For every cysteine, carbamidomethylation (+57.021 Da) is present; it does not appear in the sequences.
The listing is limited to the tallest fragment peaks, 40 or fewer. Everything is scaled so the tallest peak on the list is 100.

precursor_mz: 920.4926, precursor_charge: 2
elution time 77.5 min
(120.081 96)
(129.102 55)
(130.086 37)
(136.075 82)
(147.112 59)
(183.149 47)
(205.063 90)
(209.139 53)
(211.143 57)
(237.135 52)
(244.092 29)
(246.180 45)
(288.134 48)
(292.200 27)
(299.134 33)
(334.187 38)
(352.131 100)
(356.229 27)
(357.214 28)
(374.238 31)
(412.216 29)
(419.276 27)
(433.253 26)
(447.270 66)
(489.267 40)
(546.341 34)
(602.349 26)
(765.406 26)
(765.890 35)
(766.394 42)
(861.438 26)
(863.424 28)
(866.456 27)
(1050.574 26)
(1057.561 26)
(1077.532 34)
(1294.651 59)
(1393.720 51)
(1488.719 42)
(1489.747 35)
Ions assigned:
129.102: y1-H2O+
130.086: y1-NH3+
136.075: imm Y
147.112: y1+
183.149: a2+
209.139: int. VH-CO
211.143: b2+
237.135: int. VH
244.092: int. DQ
246.180: y2+
292.200: b3-H2O+
334.187: int. PVH
356.229: y3-H2O+
357.214: y3-NH3+
374.238: y3+
419.276: a4+
433.253: int. PVHV
447.270: b4+
489.267: y4+
546.341: b5+
602.349: y5+
765.406: y6+
765.890: y13++
766.394: y13++ 13C
861.438: b8+
866.456: y7+
1050.574: y9+
1057.561: b10-H2O+
1294.651: y11+
1393.720: y12+
Call: LPVHVEDALTYLDQVK
Conf.: 0.99
Mods: none
Calculated mass: 1838.9778 Da
Error: -3.9 ppm
Share of listed intensity explained: 69%
Backbone bonds with an ion: 13 of 15
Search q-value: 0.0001
Protein: Paired amphipathic helix protein Sin3b (Sin3b, Q62141)
Organism: Mus musculus
Residues whose order the peaks leave open: L1-P2, E6-D7

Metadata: The sample was taken from Mus musculus. Conditions of this sample: material: male germ cells; fraction: fraction 3. Proteins were subjected to digestion with trypsin. Peptides were fragmented with HCD and the spectra were recorded on Q Exactive HF.